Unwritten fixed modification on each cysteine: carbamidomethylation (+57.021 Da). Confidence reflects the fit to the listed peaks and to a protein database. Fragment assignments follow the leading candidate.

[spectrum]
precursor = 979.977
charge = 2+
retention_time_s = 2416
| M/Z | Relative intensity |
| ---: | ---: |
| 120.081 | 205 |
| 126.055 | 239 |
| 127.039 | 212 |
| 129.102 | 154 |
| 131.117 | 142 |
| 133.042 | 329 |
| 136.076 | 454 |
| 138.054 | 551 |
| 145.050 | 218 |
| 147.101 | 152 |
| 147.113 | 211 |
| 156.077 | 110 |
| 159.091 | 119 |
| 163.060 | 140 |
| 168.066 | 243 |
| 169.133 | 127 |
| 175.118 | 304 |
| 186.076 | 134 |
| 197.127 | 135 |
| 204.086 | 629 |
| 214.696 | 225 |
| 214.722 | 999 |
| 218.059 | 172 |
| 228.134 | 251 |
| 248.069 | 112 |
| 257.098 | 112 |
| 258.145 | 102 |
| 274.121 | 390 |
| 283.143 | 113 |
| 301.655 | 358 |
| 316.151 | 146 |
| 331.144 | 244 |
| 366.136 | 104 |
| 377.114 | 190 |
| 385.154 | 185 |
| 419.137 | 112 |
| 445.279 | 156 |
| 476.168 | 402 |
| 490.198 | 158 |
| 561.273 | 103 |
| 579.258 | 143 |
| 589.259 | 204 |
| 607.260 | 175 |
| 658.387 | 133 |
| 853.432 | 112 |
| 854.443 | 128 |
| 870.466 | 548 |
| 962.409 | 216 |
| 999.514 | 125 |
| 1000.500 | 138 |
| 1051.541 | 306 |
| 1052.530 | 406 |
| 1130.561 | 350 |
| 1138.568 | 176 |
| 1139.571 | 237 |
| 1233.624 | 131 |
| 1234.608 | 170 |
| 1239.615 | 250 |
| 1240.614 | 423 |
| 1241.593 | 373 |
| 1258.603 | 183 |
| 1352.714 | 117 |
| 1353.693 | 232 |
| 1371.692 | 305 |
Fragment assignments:
147.113	y1 +K
853.432	y8
1051.541	y10 +PT
1138.568	y11 +S
1239.615	y12 +T
1352.714	y13 +I
607.260	b5
129.102	y1-H2O
561.273	y11-NH3++
419.137	b3-H2O
476.168	b4-H2O
579.258	a5
120.081	imm. F
133.042	imm. C(cam)
1139.571	y11 isotope
Top candidate: EFCGLITSPTGPLAACHK - 0.90
Calculated monoisotopic mass: 1957.9390 Da | Protein match: Mucin-2 (Fcgbpl1, E9PVG8) | Protein positions: 1038-1055

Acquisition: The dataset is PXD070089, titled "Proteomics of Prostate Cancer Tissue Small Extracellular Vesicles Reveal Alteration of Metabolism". Source organism: Mus musculus. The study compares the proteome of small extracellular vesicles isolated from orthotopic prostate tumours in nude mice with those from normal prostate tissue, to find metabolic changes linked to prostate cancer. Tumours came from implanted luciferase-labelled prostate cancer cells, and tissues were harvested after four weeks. Sample details: material: prostate tissue small extracellular vesicles; extract: ultracentrifugation with iodixanol density cushion. Digestion: trypsin. Spectra were recorded on Q Exactive HF using HCD fragmentation.